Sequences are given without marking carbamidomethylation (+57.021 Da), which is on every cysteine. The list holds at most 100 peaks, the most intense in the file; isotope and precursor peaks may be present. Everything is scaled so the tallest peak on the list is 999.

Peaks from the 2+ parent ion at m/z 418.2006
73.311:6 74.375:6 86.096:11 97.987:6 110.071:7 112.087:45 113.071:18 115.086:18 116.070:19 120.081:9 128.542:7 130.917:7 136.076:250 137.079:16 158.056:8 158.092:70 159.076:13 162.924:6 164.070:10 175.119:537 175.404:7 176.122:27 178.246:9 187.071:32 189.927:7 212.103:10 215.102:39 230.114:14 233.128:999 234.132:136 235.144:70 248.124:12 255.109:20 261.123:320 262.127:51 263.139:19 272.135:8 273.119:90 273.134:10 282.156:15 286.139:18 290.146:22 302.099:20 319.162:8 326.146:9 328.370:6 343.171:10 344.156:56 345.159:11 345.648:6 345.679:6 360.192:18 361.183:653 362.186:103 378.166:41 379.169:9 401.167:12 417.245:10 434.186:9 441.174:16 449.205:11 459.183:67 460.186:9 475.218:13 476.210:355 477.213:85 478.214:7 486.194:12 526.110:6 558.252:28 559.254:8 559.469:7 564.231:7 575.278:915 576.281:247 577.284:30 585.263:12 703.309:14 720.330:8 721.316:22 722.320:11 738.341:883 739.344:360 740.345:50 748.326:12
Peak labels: [(112.087, "imm R-NH3"), (136.076, "imm Y"), (137.079, "imm Y iso1"), (158.092, "y1-NH3"), (159.076, "int(DA-CO)"), (175.119, "y1"), (176.122, "y1 iso1"), (187.071, "int(DA)"), (215.102, "int(VD)"), (233.128, "a2"), (234.132, "a2 iso1"), (235.144, "int(YV-CO)"), (261.123, "b2"), (262.127, "b2 iso1"), (263.139, "int(YV)"), (272.135, "y2-H2O"), (273.119, "y2-NH3"), (286.139, "int(VDA)"), (290.146, "y2"), (302.099, "int(DAD)"), (343.171, "y3-H2O"), (344.156, "y3-NH3"), (345.159, "y3-NH3 iso1"), (360.192, "b3"), (361.183, "y3"), (362.186, "y3 iso1"), (378.166, "int(YVD)"), (379.169, "int(YVD) iso1"), (401.167, "int(VDAD)"), (449.205, "int(YVDA)"), (459.183, "y4-NH3"), (460.186, "y4-NH3 iso1"), (475.218, "b4"), (476.210, "y4"), (477.213, "y4 iso1"), (478.214, "y4 iso2"), (558.252, "y5-NH3"), (559.254, "y5-NH3 iso1"), (575.278, "y5"), (576.281, "y5 iso1"), (577.284, "y5 iso2"), (720.330, "y6-H2O"), (721.316, "y6-NH3"), (722.320, "y6-NH3 iso1"), (738.341, "y6"), (739.344, "y6 iso1"), (740.345, "y6 iso2")]
Best candidate: PYVDADR [confident]
Modifications: none
Chemical formula: C36H54N10O13
Theoretical neutral mass: 834.3872 Da
Matched intensity: 95%
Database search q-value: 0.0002
Neutral mass: 834.387 Da
Peptide ends: one end was not made by the enzyme

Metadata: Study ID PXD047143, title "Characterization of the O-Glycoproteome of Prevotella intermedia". Sample species: Prevotella intermedia ATCC 25611 = DSM 20706. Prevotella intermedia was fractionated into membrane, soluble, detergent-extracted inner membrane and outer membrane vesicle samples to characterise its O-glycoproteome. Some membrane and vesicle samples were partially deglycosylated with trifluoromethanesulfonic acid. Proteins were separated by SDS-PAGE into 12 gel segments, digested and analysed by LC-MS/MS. The sample: strain: ATCC 25611. The digesting enzyme was trypsin. The measurements were made on Orbitrap Fusion Lumos.